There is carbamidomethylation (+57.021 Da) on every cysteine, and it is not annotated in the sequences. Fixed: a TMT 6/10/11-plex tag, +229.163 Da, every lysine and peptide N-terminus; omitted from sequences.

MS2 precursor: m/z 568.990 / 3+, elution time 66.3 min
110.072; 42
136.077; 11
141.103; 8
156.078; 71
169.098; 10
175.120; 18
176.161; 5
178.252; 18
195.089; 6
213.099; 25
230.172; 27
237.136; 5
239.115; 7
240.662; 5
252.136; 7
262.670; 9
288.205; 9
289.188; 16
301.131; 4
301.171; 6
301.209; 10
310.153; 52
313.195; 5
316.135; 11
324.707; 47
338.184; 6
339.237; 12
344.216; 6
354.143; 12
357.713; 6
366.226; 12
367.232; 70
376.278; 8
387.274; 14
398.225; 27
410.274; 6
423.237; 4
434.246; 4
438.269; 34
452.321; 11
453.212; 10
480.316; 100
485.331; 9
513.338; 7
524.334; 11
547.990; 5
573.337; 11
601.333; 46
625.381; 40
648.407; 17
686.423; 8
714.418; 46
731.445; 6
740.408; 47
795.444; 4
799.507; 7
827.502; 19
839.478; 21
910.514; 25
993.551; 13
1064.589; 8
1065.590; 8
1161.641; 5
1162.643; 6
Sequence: HIPAM[Oxidation]AVDTHVLR
Match confidence: 0.99
Mods: oxidation on M5
Elemental formula: C72[13C]4H126N21[15N]O20S
Calculated monoisotopic mass: 1703.9344 Da
Explained intensity: 60%
Neutral mass: 1703.948 Da
Cleavage: one end was not made by the enzyme
Order taken from the database: none
Interpreted peaks:
* 110.072 = immonium H
* 141.103 = int PA-CO
* 169.098 = int PA
* 175.120 = y1
* 230.172 = tag ion
* 237.136 = int HV
* 239.115 = int TH
* 240.662 = b2(2+)
* 262.670 = y4(2+)
* 288.205 = y2
* 289.188 = b3(2+)
* 313.195 = y5(2+)
* 316.135 = int PAM[Oxidation]
* 324.707 = b4(2+)
* 338.184 = int THV
* 339.237 = a1
* 354.143 = int DTH
* 367.232 = b1
* 387.274 = y3
* 398.225 = b5(2+)
* 452.321 = a2
* 453.212 = int VDTH
* 480.316 = b2
* 524.334 = y4
* 625.381 = y5
* 648.407 = b4
* 731.445 = b5-CH4SO
* 740.408 = y6
* 795.444 = b5
* 839.478 = y7
* 910.514 = y8
* 993.551 = y9-CH4SO
* 1064.589 = y10-CH4SO
* 1065.590 = y10-CH4SO iso1
* 1161.641 = y11-CH4SO
* 1162.643 = y11-CH4SO iso1

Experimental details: Organism(s): Desulfitobacterium hafniense DCB-2. Experimental condition: strain: DCB-2; material: cells; extract: OFF-Gel peptide fraction; fraction: 10. Protease for the digest: trypsin. Run on Orbitrap Fusion Lumos, fragmented with HCD.